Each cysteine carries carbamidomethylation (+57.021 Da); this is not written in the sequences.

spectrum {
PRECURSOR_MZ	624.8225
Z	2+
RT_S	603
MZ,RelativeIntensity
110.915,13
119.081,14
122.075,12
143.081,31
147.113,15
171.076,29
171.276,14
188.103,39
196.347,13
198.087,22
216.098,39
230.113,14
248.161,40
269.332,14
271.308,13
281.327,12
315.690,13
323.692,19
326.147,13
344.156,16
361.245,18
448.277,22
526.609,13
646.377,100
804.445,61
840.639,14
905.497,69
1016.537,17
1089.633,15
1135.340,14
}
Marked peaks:
m/z 147.113: y1 +K
m/z 248.161: y2 +T
m/z 361.245: y3 +I
m/z 448.277: y4 +S
m/z 646.377: y6 +PT
m/z 323.692: y6++
m/z 804.445: y8 +GT
m/z 905.497: y9 +T
m/z 216.098: b2 +NT
m/z 344.156: b3 +Q
m/z 198.087: b2-H2O
m/z 326.147: b3-H2O
m/z 188.103: a2
m/z 230.113: internal TQ
Peptide: NTQTGTPTSITK, confident
PTMs: none
Backbone bonds with an ion: 8 of 11
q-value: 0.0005
Stretches of unproven order: N1-T2, G5-T6, P7-T8

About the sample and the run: Enzymatic digestion was performed using trypsin. Instrument used: Q Exactive.